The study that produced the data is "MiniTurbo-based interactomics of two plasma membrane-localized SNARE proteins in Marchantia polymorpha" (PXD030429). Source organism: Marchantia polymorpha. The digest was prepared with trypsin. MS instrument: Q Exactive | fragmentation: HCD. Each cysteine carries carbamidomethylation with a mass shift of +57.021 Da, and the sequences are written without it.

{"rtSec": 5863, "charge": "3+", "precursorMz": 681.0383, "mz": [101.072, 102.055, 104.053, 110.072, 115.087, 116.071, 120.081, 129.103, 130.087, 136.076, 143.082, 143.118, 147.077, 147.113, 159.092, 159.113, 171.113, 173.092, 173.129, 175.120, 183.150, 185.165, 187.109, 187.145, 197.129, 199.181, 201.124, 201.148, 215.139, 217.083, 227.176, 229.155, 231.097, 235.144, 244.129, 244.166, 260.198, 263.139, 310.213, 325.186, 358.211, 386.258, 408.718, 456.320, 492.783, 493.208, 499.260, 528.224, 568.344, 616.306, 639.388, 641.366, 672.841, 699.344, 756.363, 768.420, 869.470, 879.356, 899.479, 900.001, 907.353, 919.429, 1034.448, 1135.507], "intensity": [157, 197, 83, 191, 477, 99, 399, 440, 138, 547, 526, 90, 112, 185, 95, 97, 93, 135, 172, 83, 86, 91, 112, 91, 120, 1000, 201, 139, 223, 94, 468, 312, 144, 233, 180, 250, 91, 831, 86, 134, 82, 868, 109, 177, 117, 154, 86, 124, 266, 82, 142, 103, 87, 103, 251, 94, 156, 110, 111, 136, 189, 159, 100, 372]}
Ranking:
- (+43.01)-VTPEEHPILLTEAPLNPK: 0.90
Modifications: carbamylation on the N-terminus; Precursor mass error: +1.9 ppm; Cleavages seen: 9 of 17; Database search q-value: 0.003; Precursor neutral mass: 2040.093 Da; Residues whose order the peaks leave open: P3-L10, P14-L15
Identified fragments: 102.055: imm E; 110.072: imm H; 115.087: a1; 129.103: y1-18; 130.087: y1-17; 143.082: b1; 147.113: y1; 244.129: b2; 244.166: y2; 325.186: int(PLN); 358.211: y3; 493.208: int(PEEH); 568.344: y5; 639.388: y6; 768.420: y7; 869.470: y8; 899.479: b16^2